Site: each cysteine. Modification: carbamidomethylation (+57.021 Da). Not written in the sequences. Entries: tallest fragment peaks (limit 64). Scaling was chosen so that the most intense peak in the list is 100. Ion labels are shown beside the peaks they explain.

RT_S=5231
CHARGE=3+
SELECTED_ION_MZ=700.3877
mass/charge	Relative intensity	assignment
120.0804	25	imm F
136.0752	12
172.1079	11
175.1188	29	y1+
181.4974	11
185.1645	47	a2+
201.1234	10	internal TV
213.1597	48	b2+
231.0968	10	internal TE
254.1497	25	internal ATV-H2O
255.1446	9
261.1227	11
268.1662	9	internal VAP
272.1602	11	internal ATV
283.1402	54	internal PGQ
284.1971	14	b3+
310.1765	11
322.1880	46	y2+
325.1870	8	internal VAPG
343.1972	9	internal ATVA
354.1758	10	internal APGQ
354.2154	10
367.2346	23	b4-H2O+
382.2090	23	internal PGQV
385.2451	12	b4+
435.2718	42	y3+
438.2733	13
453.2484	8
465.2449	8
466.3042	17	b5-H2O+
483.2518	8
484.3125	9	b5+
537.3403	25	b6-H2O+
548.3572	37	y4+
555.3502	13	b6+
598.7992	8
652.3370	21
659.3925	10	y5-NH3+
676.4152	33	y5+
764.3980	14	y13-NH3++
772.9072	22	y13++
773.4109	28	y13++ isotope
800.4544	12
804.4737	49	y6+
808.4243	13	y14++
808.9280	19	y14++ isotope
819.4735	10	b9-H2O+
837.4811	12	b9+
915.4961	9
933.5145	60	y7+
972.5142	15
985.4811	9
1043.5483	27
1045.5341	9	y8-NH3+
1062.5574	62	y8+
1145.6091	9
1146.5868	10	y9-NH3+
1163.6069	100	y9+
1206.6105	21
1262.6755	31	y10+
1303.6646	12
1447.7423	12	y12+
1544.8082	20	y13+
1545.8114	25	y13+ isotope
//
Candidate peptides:
- VLATVAPGQVTEEQQLLFR (prob. 99%)
Modifications: none
Chemical formula: C94H155N25O29
Calculated monoisotopic mass: 2098.1423 Da
Precursor error: -0.5 ppm
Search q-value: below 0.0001
Protein match: GYF domain-containing protein (TGME49_298610, A0A125YK80)
Species: Toxoplasma gondii
Neutral mass: 2098.141 Da
Stretches of unproven order: V1-L2, G8-Q9

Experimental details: The sample material stems from Toxoplasma gondii ME49. Bead-bound proteins boiled in reducing buffer, partly separated on 12% Bis-Tris gel, Coomassie-stained, excised, reduced, alkylated, trypsin-digested in gel; 2 h C18 nanoLC on Orbitrap Eclipse, data-dependent HCD MS2. Sample details: strain: ME49; extract: in-gel tryptic digest. Protein digestion was performed with trypsin. Instrument | Orbitrap Eclipse.